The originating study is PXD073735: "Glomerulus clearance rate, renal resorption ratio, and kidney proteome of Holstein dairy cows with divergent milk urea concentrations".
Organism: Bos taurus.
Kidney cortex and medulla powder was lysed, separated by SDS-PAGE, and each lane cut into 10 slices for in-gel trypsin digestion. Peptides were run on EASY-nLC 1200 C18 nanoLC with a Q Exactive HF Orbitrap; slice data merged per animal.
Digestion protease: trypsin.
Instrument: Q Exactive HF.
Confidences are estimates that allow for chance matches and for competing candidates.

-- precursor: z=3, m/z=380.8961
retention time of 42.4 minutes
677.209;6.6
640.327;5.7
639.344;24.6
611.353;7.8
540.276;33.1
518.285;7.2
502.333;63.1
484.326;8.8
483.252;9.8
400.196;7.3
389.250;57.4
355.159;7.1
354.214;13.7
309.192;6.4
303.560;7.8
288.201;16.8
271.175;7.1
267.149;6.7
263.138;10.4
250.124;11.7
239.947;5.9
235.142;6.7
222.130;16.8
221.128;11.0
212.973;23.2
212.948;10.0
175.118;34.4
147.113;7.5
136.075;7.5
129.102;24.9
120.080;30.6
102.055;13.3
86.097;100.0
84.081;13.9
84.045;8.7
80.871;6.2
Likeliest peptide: KGPAEGVLTLR
Confidence in the match: firm, 99%
Next best: none in contention
Mods: none
Calculated monoisotopic mass: 1139.6663 Da
Precursor error: +0.2 ppm
Explained intensity: 66%
Bond coverage: 7 of 10
Source protein: Epidermal growth factor receptor kinase substrate 8-like protein 2 (EPS8L2, G5E5T1)
Protein's organism: Bos taurus
Precursor neutral mass: 1139.666 Da
Order taken from the database: K1-A4
Peaks accounted for:
m/z 84.045: Imm-E-18
m/z 84.081: Imm-K-17
m/z 86.097: Imm-L/I
m/z 102.055: Imm-E
m/z 175.118: y_1
m/z 271.175: y_2-17
m/z 288.201: y_2
m/z 354.214: b_4
m/z 355.159: GPAE internal
m/z 389.250: y_3
m/z 483.252: b_5
m/z 484.326: y_4-18
m/z 502.333: y_4
m/z 540.276: b_6
m/z 611.353: a_7
m/z 639.344: b_7